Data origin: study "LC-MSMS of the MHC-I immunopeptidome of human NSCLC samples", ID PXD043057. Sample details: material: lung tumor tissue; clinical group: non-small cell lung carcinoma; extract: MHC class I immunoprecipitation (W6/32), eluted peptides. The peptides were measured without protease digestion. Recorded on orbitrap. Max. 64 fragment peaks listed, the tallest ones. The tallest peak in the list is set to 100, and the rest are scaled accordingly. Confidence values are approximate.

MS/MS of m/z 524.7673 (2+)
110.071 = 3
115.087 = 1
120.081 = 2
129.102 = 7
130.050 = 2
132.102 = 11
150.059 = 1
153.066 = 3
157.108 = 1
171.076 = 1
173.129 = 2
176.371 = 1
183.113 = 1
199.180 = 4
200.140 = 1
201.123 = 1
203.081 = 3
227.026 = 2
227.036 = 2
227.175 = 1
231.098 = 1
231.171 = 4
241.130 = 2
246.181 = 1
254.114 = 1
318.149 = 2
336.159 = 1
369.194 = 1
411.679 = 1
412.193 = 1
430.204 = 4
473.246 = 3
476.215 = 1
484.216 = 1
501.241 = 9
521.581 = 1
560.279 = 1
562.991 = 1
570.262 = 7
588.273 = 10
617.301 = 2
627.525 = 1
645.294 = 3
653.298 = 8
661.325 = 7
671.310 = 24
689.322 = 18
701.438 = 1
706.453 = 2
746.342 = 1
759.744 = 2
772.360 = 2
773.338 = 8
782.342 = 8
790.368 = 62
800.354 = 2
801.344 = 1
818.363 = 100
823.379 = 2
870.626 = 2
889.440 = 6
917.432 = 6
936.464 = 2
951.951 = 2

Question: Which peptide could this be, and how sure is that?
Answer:
1. REGSASTEVL - very strong

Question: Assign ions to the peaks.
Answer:
* 132.102 = y1
* 231.098 = internal TE
* 231.171 = y2
* 336.159 = b7-H2O++
* 412.193 = b4-H2O
* 430.204 = b4
* 473.246 = a5
* 484.216 = b5-NH3
* 501.241 = b5
* 560.279 = a6
* 570.262 = b6-H2O
* 588.273 = b6
* 661.325 = a7
* 671.310 = b7-H2O
* 689.322 = b7
* 790.368 = a8
* 800.354 = b8-H2O
* 801.344 = b8-NH3
* 818.363 = b8
* 889.440 = a9
* 917.432 = b9

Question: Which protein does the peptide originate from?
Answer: U5 small nuclear ribonucleoprotein 200 kDa helicase (SNRNP200, O75643), residues 753 to 762.

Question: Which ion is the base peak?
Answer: The peak at m/z 818.363 is assigned to b8, which represents the first 8 residues (REGSASTE), charge 1+.